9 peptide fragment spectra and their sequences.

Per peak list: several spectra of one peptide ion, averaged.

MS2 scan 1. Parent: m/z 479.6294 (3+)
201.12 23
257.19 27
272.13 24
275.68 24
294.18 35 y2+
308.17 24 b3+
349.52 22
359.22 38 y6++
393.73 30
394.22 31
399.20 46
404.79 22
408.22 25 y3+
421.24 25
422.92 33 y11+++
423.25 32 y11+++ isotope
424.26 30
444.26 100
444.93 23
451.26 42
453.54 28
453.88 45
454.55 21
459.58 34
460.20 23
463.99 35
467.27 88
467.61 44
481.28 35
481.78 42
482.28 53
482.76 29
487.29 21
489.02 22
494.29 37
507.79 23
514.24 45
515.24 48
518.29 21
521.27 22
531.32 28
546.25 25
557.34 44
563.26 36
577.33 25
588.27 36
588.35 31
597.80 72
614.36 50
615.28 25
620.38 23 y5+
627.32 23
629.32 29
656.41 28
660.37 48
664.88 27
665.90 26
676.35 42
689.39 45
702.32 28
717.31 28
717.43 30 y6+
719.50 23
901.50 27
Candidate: GIHKGVKPVINFK
Assignment confidence: 90%

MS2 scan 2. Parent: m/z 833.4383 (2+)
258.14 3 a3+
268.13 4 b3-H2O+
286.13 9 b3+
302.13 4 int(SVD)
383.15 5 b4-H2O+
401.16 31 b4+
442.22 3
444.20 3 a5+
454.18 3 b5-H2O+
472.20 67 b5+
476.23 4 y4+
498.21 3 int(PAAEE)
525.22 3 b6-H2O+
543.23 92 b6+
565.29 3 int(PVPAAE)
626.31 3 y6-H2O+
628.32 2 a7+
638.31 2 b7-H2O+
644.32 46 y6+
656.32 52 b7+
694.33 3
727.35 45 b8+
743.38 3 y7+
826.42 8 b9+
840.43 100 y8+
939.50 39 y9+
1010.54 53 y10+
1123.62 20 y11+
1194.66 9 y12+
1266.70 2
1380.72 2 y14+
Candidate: [Acetyl]-GSVDAAIAVPVPAAEEK
Assignment confidence: 99%

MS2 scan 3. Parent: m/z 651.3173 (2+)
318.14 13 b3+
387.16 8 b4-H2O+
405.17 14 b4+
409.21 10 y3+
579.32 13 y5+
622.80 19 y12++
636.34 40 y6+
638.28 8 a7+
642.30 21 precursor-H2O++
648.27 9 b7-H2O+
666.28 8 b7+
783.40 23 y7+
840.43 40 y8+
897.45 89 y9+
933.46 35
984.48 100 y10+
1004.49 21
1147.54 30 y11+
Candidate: GPYSGGFGGISFR
Assignment confidence: 99%

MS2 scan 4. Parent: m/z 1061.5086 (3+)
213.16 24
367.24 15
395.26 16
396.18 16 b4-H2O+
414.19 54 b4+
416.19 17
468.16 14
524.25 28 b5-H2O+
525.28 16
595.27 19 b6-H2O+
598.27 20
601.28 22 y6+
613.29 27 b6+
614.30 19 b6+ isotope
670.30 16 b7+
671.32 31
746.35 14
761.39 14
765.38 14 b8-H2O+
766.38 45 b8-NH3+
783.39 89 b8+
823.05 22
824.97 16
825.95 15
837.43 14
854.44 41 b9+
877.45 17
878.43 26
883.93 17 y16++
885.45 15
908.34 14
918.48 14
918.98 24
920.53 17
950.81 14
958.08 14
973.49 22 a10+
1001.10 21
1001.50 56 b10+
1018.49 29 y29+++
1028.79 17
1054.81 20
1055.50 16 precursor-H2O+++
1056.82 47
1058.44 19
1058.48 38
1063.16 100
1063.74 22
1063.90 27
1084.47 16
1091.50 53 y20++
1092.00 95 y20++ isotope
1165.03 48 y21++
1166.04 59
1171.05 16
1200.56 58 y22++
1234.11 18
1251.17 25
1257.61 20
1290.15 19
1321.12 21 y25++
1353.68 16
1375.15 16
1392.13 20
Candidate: ENGLQAGIAFPTGC[Carbamidomethyl]SLNWVAAHWTPNAGDK
Assignment confidence: 90%

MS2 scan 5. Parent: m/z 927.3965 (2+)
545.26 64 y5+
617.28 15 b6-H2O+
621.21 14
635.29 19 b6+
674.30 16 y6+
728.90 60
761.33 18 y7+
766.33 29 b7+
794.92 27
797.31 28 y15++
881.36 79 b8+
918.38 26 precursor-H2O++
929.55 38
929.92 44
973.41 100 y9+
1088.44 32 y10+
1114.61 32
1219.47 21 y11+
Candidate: FLGTSEMDPDSEPDSAR
Assignment confidence: 90%

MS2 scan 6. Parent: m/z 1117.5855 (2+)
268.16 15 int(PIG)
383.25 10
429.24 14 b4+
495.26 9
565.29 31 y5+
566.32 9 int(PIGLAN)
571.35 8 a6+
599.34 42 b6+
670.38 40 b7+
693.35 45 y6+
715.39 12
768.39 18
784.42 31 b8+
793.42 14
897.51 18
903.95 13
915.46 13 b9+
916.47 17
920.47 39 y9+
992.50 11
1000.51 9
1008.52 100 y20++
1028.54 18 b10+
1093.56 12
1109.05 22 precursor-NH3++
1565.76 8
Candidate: FAPIGLANMLNTAGAVQAFEAK
Assignment confidence: 90%

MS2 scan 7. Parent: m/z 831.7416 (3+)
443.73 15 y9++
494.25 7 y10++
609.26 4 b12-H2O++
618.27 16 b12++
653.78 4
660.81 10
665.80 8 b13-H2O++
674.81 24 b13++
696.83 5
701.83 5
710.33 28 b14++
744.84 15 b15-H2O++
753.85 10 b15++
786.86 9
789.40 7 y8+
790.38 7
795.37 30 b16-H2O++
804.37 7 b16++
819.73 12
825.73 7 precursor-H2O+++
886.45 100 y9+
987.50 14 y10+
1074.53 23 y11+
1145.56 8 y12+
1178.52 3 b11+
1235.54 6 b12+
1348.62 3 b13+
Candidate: ETPEGHEIGDLGLASTPGGQISEAK
Assignment confidence: 90%

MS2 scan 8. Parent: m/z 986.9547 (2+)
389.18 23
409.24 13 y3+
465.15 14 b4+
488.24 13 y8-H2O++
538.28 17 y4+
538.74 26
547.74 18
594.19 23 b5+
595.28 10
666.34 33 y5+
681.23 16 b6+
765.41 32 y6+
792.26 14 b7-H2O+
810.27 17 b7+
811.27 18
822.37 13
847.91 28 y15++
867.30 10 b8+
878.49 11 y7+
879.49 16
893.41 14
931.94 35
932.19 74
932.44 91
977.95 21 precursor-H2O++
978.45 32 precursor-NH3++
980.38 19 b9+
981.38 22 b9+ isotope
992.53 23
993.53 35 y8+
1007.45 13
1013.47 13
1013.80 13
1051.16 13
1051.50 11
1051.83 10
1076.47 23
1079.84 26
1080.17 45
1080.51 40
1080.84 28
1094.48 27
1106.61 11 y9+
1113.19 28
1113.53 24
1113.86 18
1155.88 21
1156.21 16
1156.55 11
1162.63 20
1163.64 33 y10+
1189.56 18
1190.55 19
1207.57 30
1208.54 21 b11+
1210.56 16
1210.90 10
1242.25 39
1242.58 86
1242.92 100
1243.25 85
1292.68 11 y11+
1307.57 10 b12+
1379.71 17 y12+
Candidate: DYGEESEGLN[Deamidated]IVQEYVK
Assignment confidence: 99%

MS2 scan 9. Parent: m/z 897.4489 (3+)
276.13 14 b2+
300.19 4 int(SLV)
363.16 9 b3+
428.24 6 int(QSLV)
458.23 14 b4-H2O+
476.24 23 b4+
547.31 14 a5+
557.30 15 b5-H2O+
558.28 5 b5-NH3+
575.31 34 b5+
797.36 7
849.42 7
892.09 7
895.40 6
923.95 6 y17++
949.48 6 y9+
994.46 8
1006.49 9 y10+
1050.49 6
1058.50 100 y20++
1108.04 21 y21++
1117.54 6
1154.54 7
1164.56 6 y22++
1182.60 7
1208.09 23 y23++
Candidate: FQSLVPGDAEHIQVYGPDALGSHPR
Assignment confidence: 90%

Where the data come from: This one is from Zea mays. The experiment used CID for fragmentation.